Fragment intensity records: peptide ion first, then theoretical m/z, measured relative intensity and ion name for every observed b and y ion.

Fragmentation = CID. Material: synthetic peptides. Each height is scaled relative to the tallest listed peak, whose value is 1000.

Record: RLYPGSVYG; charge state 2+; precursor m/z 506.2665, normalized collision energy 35
(239.103, 340) y2
(270.192, 20) b2
(338.171, 30) y3
(387.219, 110) b7 2+
(425.203, 10) y4
(433.256, 330) b3
(468.751, 1000) b8 2+
(482.225, 20) y5
(579.277, 290) y6
(674.362, 40) b6
(742.341, 20) y7
(773.430, 830) b7
(855.425, 10) y8

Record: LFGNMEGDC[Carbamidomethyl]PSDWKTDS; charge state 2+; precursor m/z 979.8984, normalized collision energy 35
(322.124, 20) y3
(432.224, 80) b4
(450.219, 310) y4
(563.265, 70) b5
(636.299, 490) y5
(692.307, 100) b6
(698.770, 10) y12 2+
(749.329, 20) b7
(751.326, 180) y6
(764.290, 60) y13 2+
(819.340, 40) b14 2+
(821.311, 60) y14 2+
(838.358, 80) y7
(849.822, 250) y15 2+
(864.356, 370) b8
(869.864, 230) b15 2+
(923.356, 80) y16 2+
(927.377, 1000) b16 2+
(935.411, 770) y8
(1024.386, 170) b9
(1095.441, 570) y9
(1121.439, 20) b10
(1208.471, 90) b11
(1210.468, 120) y10
(1267.490, 700) y11
(1323.498, 630) b12
(1396.532, 340) y12
(1509.577, 310) b13
(1527.573, 130) y13
(1637.672, 100) b14
(1641.616, 30) y14
(1698.637, 120) y15

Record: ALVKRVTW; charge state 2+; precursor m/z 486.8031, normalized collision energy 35
(185.128, 190) b2
(205.097, 90) y1
(284.197, 40) b3
(284.700, 10) b5 2+
(306.145, 90) y2
(345.208, 50) y5 2+
(384.758, 160) b7 2+
(394.742, 1000) y6 2+
(405.213, 10) y3
(412.292, 10) b4
(451.285, 190) y7 2+
(561.314, 230) y4
(568.393, 60) b5
(667.461, 100) b6
(689.409, 530) y5
(768.509, 80) b7
(788.478, 420) y6

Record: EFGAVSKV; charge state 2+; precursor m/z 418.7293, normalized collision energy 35
(216.644, 50) y4 2+
(246.181, 120) y2
(277.118, 50) b2
(280.674, 40) y6 2+
(333.213, 1000) y3
(334.140, 150) b3
(360.190, 80) b7 2+
(405.177, 30) b4
(432.282, 810) y4
(503.319, 20) y5
(504.245, 30) b5
(560.340, 170) y6
(719.372, 60) b7

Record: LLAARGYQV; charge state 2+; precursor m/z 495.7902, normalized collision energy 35
(227.175, 290) b2
(246.145, 70) y2
(298.213, 50) b3
(347.188, 20) y6 2+
(369.250, 40) b4
(373.221, 30) b7 2+
(382.706, 90) y7 2+
(409.208, 30) y3
(437.251, 930) b8 2+
(439.248, 50) y8 2+
(466.230, 70) y4
(525.351, 90) b5
(582.372, 20) b6
(622.331, 70) y5
(693.368, 140) y6
(745.436, 260) b7
(764.405, 1000) y7
(873.494, 160) b8
(877.489, 40) y8

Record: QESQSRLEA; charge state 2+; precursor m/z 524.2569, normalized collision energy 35
(219.098, 71) y2
(258.108, 143) b2
(395.706, 71) y7 2+
(479.733, 1000) b8 2+
(488.283, 143) y4
(575.315, 357) y5
(790.405, 357) y7
(829.416, 71) b7

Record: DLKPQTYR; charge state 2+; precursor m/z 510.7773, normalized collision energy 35
(332.674, 30) y5 2+
(357.213, 20) b3
(396.722, 370) y6 2+
(453.264, 560) y7 2+
(664.341, 1000) y5
(792.436, 40) y6

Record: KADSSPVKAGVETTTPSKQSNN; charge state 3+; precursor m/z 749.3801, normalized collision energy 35
(247.104, 10) y2
(315.166, 60) b3
(334.136, 20) y3
(387.691, 40) y7 2+
(402.198, 20) b4
(438.215, 20) y8 2+
(442.745, 40) b9 2+
(462.194, 40) y4
(471.256, 50) b10 2+
(489.230, 110) b5
(520.790, 30) b11 2+
(539.262, 10) y10 2+
(585.312, 120) b12 2+
(586.283, 50) b6
(590.289, 60) y5
(635.836, 160) b13 2+
(677.321, 190) y6
(681.828, 40) y13 2+
(685.352, 260) b7
(686.359, 340) b14 2+
(717.347, 40) y14 2+
(736.883, 510) b15 2+
(774.374, 1000) y7
(781.394, 30) y15 2+
(785.410, 30) b16 2+
(813.446, 80) b8
(828.926, 100) b17 2+
(830.929, 20) y16 2+
(875.422, 300) y8
(879.455, 120) y17 2+
(884.484, 70) b9
(892.973, 160) b18 2+
(922.971, 30) y18 2+
(941.505, 30) b10
(957.002, 190) b19 2+
(966.487, 210) y19 2+
(976.469, 140) y9
(1000.518, 200) b20 2+
(1024.000, 150) y20 2+
(1040.573, 50) b11
(1057.540, 280) b21 2+
(1059.519, 330) y21 2+
(1077.517, 130) y10
(1169.616, 30) b12
(1206.560, 60) y11
(1270.664, 20) b13
(1362.650, 20) y13
(1472.759, 30) b15

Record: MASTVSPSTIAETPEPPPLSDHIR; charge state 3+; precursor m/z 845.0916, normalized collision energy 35
(490.233, 40) b5
(516.285, 150) y9 2+
(577.265, 30) b6
(627.321, 10) y5
(629.333, 60) y11 2+
(674.318, 20) b7
(679.857, 40) y12 2+
(779.897, 40) y14 2+
(836.439, 80) y15 2+
(930.479, 20) y17 2+
(934.510, 20) y8
(979.005, 330) y18 2+
(1022.521, 1000) y19 2+
(1031.563, 50) y9
(1072.055, 280) y20 2+
(1122.579, 110) y21 2+
(1123.536, 30) b22 2+
(1166.095, 370) y22 2+
(1201.614, 60) y23 2+
(1257.659, 40) y11
(1276.609, 10) b13
(1502.704, 10) b15

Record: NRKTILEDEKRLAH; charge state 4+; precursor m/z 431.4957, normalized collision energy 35
(156.077, 130) y1
(227.114, 50) y2
(242.826, 40) b6 3+
(248.653, 20) y4 2+
(250.651, 60) b4 2+
(271.151, 100) b2
(285.840, 60) b7 3+
(290.159, 20) y7 3+
(307.193, 80) b5 2+
(312.701, 1000) y5 2+
(340.198, 20) y3
(363.735, 50) b6 2+
(367.196, 10) b9 3+
(370.868, 120) y9 3+
(377.222, 660) y6 2+
(399.246, 580) b3
(408.563, 90) y10 3+
(409.895, 40) b10 3+
(434.735, 40) y7 2+
(442.245, 30) y11 3+
(461.928, 40) b11 3+
(484.944, 50) y12 3+
(485.769, 560) b8 2+
(496.299, 40) y4
(499.257, 490) y8 2+
(500.294, 120) b4
(523.302, 520) b13 3+
(550.291, 370) b9 2+
(555.799, 790) y9 2+
(612.341, 270) y10 2+
(613.378, 130) b5
(614.338, 30) b10 2+
(624.394, 30) y5
(662.865, 50) y11 2+
(692.389, 10) b11 2+
(726.462, 20) b6
(753.437, 20) y6
(855.505, 10) b7
(868.464, 20) y7

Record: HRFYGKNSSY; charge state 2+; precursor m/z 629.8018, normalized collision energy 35
(182.081, 10) y1
(269.113, 80) y2
(294.167, 200) b2
(356.145, 20) y3
(395.211, 130) b6 2+
(409.688, 10) y7 2+
(441.236, 50) b3
(452.233, 290) b7 2+
(470.188, 50) y4
(483.222, 10) y8 2+
(495.749, 520) b8 2+
(539.265, 1000) b9 2+
(561.272, 70) y9 2+
(598.283, 150) y5
(604.299, 360) b4
(655.305, 150) y6
(661.320, 130) b5
(789.415, 500) b6
(818.368, 70) y7
(903.458, 170) b7
(965.436, 130) y8
(990.490, 10) b8
(1121.537, 30) y9

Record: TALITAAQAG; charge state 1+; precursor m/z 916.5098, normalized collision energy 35
(417.209, 10) y5
(500.308, 20) b5
(518.257, 40) y6
(571.345, 100) b6
(631.341, 20) y7
(642.382, 190) b7
(744.425, 30) y8
(770.441, 340) b8
(841.478, 1000) b9

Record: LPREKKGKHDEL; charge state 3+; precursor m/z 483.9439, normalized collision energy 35
(261.145, 29) y2
(312.695, 87) b5 2+
(321.166, 14) y5 2+
(349.677, 43) y6 2+
(367.245, 72) b3
(376.742, 377) b6 2+
(405.253, 29) b7 2+
(413.725, 174) y7 2+
(469.301, 565) b8 2+
(477.772, 1000) y8 2+
(496.288, 362) b4
(513.230, 159) y4
(537.830, 174) b9 2+
(595.344, 652) b10 2+
(620.344, 43) y10 2+
(624.383, 246) b5
(659.865, 638) b11 2+
(668.870, 652) y11 2+
(698.347, 174) y6
(752.478, 14) b6
(826.442, 58) y7

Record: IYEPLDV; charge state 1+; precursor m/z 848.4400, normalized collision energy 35
(346.197, 20) y3
(406.197, 30) b3
(443.250, 1000) y4
(503.250, 20) b4
(572.293, 140) y5
(616.334, 130) b5
(731.361, 280) b6
(735.356, 20) y6